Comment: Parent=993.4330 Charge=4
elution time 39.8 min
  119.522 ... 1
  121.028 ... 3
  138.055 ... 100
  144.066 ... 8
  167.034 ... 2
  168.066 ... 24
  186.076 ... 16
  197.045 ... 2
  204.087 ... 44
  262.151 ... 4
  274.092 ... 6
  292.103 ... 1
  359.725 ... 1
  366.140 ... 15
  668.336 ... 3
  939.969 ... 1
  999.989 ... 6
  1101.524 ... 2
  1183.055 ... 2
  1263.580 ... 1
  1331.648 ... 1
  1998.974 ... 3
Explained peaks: 138.055 = HexNAc fragment; 204.087 = HexNAc; 168.066 = HexNAc-2H2O; 186.076 = HexNAc-H2O; 366.140 = HexHexNAc; 144.066 = HexNAc fragment; 999.989 = Y1²⁺; 262.151 = y2; 668.336 = y6; 1998.974 = Y1; 1101.524 = y10; 1263.580 = Y4²⁺
Matches: {"(tmtpro)-FENQTGFPPPDSR plus an N-glycan near 2175 Da; its composition is open": "90%"}

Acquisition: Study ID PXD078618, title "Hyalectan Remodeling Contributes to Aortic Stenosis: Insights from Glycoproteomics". The biological material was derived from Homo sapiens. Recorded for this sample: material: aortic valve leaflet; extract: guanidine HCl extract, glycopeptide enriched (HILIC-Z); multiplexed groups: control valve, noncalcified and calcified regions of diseased valve, pooled reference. Proteins were digested with trypsin. Note that the data were acquired on Orbitrap Ascend with HCD fragmentation.